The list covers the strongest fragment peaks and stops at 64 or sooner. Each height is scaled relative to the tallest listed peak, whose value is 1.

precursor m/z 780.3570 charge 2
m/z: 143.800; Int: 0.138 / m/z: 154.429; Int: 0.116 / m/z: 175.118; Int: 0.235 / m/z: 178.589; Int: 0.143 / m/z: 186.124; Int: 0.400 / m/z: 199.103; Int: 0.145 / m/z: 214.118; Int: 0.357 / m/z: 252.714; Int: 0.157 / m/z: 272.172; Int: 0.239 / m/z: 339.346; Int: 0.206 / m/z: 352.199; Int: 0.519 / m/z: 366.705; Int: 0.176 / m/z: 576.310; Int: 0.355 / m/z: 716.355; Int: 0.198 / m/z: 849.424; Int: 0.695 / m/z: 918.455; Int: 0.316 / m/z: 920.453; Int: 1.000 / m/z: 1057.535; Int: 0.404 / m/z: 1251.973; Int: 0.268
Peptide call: NVEC(cam)HAC(cam)IGGTSVR (confidence 0.90)
Modified residues: carbamidomethylation on C4 and carbamidomethylation on C7 | Elemental formula: C61H102N22O22S2 | Backbone bonds with an ion: 5 of 13 | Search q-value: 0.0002 | Protein: ATP-dependent RNA helicase eIF4A (MMYC01_208751, A0A175VR56) | Residues: 120-133 | Species: Madurella mycetomatis | Precursor neutral mass: 1558.699 Da | Order not shown by the fragments: N1-V2, E3-H5, C7-I8, G9-V13
Marked peaks: 175.118 -> y1; 576.310 -> y6; 849.424 -> y8; 920.453 -> y9; 214.118 -> b2; 186.124 -> a2

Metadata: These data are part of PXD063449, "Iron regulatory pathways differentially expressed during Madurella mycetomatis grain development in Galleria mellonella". Species: Madurella mycetomatis. Recorded for this sample: strain: MM55; material: mycelia; treatment: iron limitation; time: 7 days; medium: iron-deplete yeast nitrogen base with glucose and glutamine, pH 6.5; extract: SDS lysate, FASP tryptic digest. Proteolytic enzyme: trypsin. Instrument: Q Exactive, HCD.